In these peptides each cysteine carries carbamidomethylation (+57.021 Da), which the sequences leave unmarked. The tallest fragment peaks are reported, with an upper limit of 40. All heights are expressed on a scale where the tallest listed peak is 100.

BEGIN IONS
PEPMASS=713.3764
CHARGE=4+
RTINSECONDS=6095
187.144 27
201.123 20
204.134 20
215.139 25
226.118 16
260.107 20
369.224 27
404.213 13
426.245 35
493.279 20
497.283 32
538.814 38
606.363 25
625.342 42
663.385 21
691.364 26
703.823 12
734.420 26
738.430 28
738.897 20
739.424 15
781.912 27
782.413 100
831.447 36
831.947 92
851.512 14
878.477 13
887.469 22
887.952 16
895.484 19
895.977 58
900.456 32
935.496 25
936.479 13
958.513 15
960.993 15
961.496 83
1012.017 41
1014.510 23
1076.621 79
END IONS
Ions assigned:
y3 369.224
y4 426.245
y5 497.283
y6 625.342
y7 738.430
y8 851.512
y11 1076.621
y11^2 538.814
y20^2 958.513
b4 493.279
b5 606.363
b6 663.385
b7 734.420
b9 878.477
b10 935.496
b19^2 887.952
b20^2 936.479
internal-PGA 226.118
Peptide: HELLLGAGSGPGAGQQ[Deamidated]QATPGALLQAGPPR
Confidence: unlikely
Close rivals: HELLLGAGSGPGAGQQQ[Deamidated]ATPGALLQAGPPR, unlikely; HELLLGAGSGPGAGQ[Deamidated]QQATPGALLQAGPPR, unlikely; HELLLGAGSGPGAGQQQATPGALLQAGPPR at M+1, unlikely
Protein: U5 small nuclear ribonucleoprotein 40 kDa protein (SNRNP40, Q96DI7)
Protein positions: 22-51
Precursor neutral mass: 2849.476 Da

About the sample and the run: Sample organism: Homo sapiens. The sample: run type: fraction series; material: cell lysate tryptic digest; method: 2D SCX-RP UHPLC-MS/MS, long gradients; fraction: SCX 100 mM salt step. The protein sample was treated with trypsin for digestion. How were the ions fragmented? By HCD.